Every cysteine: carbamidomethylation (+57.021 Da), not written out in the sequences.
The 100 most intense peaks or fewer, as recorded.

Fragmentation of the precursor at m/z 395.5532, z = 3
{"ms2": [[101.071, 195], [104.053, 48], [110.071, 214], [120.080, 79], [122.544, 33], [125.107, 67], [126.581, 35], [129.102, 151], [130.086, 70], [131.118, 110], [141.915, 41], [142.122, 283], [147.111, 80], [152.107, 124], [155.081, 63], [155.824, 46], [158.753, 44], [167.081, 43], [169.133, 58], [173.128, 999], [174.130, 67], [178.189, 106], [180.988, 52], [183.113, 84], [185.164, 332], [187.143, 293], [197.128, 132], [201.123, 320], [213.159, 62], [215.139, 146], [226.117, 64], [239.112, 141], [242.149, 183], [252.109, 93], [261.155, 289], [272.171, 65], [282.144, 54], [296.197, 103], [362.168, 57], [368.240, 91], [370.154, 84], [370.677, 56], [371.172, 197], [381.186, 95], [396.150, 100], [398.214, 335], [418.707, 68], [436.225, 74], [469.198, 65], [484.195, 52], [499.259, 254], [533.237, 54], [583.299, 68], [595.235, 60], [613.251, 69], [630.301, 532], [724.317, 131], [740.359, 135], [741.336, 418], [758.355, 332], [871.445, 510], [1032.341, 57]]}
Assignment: LTVLQMTHNK, 99%
Precursor mass error: -0.5 ppm
Matched intensity: 75%
Backbone bonds with an ion: 8 of 9
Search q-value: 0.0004
Residues the ladder does not order: L1-T2
Peaks accounted for: 101.07 imm Q | 104.05 imm M | 110.07 imm H | 129.10 y1-H2O | 130.09 y1-NH3 | 147.11 y1 | 173.13 internal-TV-CO | 174.13 internal-TV-CO isotope | 183.11 internal-TV-H2O | 185.16 internal-VL-CO | 187.14 a2 | 197.13 b2-H2O | 201.12 internal-TV | 213.16 internal-VL | 215.14 b2 | 239.11 internal-TH | 242.15 internal-LQ | 252.11 internal-HN | 261.16 y2 | 296.20 b3-H2O | 370.15 internal-MTH | 370.68 y6-H2O^2+ | 371.17 y6-NH3^2+ | 381.19 y3-NH3 | 398.21 y3 | 436.23 y7^2+ | 484.20 internal-MTHN | 499.26 y4 | 630.30 y5 | 741.34 y6-NH3 | 758.36 y6 | 871.45 y7

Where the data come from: Peptides were generated by digestion with trypsin. Which instrument? Orbitrap Fusion Lumos.